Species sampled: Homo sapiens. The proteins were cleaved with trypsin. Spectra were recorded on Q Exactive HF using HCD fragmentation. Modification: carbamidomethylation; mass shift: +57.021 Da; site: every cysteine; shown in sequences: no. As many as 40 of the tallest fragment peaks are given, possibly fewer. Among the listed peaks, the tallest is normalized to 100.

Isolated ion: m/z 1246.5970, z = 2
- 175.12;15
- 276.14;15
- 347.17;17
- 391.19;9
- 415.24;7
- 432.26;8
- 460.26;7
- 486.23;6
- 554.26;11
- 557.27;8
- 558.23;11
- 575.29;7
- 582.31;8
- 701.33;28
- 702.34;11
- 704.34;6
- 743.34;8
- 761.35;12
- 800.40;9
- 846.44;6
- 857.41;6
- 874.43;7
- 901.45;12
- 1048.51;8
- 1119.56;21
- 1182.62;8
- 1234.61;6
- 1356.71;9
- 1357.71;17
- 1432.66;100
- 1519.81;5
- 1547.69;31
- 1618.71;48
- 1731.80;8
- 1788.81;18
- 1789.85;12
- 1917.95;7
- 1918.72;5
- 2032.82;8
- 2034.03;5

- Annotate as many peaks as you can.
  1432.66 [y12] | 1618.71 [y14] | 1547.69 [y13] | 701.33 [y5] | 1119.56 [y9] | 347.17 [b4] | 276.14 [b3] | 175.12 [y1] | 761.35 [b8] | 901.45 [y7] | 554.26 [y4] | 391.19 [y3] | 800.40 [y6] | 1048.51 [y8] | 1731.80 [y15] | 432.26 [a5] | 743.34 [b8-18] | 557.27 [b6-18] | 460.26 [b5] | 575.29 [b6] | 874.43 [b9] | 846.44 [a9] | 857.41 [y15-18^2]

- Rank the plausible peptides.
  #1 AGFALDEGIAN(+0.98)PTDAFTVFYSER (85%)